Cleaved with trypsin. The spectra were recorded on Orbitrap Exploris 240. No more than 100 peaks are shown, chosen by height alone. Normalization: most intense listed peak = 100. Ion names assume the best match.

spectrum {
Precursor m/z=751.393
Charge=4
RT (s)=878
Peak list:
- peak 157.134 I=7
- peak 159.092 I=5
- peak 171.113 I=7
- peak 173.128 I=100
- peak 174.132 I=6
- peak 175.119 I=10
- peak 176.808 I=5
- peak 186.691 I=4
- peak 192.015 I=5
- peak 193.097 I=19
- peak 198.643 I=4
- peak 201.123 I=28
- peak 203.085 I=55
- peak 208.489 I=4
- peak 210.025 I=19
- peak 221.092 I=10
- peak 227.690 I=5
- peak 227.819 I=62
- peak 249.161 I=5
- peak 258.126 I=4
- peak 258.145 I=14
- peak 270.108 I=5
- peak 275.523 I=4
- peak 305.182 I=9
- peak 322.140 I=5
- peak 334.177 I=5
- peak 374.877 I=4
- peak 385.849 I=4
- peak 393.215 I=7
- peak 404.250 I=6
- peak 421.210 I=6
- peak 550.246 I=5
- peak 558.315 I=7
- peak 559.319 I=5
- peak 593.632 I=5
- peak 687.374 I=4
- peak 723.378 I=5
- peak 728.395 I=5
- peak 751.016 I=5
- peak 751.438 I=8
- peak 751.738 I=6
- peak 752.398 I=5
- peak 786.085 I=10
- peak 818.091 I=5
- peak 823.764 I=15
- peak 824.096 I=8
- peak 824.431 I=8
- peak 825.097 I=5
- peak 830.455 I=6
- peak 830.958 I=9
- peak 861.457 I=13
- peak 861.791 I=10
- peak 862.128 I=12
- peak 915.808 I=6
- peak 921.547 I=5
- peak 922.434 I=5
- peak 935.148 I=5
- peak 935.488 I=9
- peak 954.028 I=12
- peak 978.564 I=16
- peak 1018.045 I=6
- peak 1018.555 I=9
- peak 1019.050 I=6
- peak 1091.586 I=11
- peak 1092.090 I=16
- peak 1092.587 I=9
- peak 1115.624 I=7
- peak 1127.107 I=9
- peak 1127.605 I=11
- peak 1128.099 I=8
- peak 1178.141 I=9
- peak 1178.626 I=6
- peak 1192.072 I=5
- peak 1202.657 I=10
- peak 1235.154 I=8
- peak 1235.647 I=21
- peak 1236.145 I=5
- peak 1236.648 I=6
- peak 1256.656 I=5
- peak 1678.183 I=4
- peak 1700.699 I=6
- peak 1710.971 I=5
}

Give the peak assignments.
305.182 y3; 404.250 y4; 921.547 y9; 978.564 y10; 1115.624 y11; 558.315 y11²⁺; 1202.657 y12; 830.455 y16²⁺; 1018.045 y19²⁺; 1091.586 y20²⁺; 1127.107 y21²⁺; 1235.154 y23²⁺; 823.764 y23³⁺; 861.457 y24³⁺; 915.808 y25³⁺; 201.123 b2; 258.145 b3; 421.210 b4; 818.091 b23³⁺; 173.128 a2; 393.215 a4; 171.113 int. LG; 193.097 int. GY-CO; 221.092 int. GY; 334.177 int. LGY; 174.132 a2+i; 824.096 y23³⁺+i; 824.431 y23³⁺+2i; 830.958 y16²⁺+i; 861.791 y24³⁺+i; 862.128 y24³⁺+2i; 1018.555 y19²⁺+i; 1019.050 y19²⁺+2i; 1092.090 y20²⁺+i; 1092.587 y20²⁺+2i; 1127.605 y21²⁺+i; 1128.099 y21²⁺+2i; 1235.647 y23²⁺+i; 1236.145 y23²⁺+2i; 1236.648 y23²⁺+3i

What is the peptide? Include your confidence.
SLGYIDTAFEFVKETVSHGGSILFVGTK
Certainty: 99%

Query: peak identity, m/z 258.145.
The ion b3 accounts for m/z 258.145: the first 3 residues (SLG), charge 1+.

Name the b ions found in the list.
b2, b3, b4 and b23.

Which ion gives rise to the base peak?
The peak at m/z 173.128 is a2: the first 2 residues (SL), charge 1+, minus CO.

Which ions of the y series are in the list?
y3, y4, y9, y10, y11, y12, y16, y19, y20, y21, y23, y24 and y25.